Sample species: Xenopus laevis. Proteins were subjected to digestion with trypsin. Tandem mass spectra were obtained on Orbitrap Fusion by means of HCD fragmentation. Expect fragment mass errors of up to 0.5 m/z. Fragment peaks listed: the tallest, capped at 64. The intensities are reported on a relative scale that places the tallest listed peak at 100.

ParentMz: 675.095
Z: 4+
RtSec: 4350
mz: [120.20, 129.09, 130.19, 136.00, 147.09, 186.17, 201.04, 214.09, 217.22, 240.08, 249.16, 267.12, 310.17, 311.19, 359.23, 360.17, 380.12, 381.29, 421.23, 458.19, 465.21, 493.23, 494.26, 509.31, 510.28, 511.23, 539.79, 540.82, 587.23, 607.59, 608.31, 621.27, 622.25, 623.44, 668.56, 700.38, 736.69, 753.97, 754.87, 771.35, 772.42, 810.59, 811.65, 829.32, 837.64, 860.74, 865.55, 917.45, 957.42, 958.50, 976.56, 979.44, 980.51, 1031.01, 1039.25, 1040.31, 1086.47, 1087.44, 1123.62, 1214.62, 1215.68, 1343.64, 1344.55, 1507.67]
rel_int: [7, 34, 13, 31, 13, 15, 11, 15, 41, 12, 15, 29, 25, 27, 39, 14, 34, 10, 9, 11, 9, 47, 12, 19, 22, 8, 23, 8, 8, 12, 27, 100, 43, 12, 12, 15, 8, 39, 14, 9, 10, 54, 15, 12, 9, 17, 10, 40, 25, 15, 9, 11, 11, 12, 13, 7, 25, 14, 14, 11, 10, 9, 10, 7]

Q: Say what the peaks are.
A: 621.27 = b5 | 810.59 = y13++ | 493.23 = b4 | 622.25 = b5 isotope | 917.45 = y15++ | 753.97 = y12++ | 129.09 = y1-H2O | 380.12 = b3 | 136.00 = imm(Y) | 267.12 = b2 | 311.19 = b5++ | 608.31 = y5 | 310.17 = y2 | 1086.47 = y9 | 957.42 = y8 | 539.79 = b9++ | 509.31 = y4 | 700.38 = b6-H2O | 249.16 = b2-H2O | 958.50 = y8 isotope | 1087.44 = y9 isotope | 1039.25 = y17++ | 147.09 = y1 | 494.26 = b4 isotope | 1214.62 = y10 | 979.44 = b8 | 865.55 = b7 | 381.29 = b3 isotope | 1215.68 = y10 isotope | 771.35 = y6 | 465.21 = a4 | 421.23 = y3-NH3 | 1343.64 = y11 | 587.23 = b10-H2O++ | 120.20 = imm(F)

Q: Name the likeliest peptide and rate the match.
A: HELLQPFNVLYEKEGEYVAQYK (99%)

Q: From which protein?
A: Proliferation-associated protein 2G4 (Pa2g4, Q7ZXR5), residues 304 to 325 (shared; other genes: 1).

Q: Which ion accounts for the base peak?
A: m/z 621.27 corresponds to b5, i.e. the first 5 residues (HELLQ), charge 1+.

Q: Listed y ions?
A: y1, y2, y4, y5, y6, y8, y9, y10, y11, y12, y13, y15 and y17.

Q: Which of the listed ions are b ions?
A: b2, b3, b4, b5, b7, b8 and b9.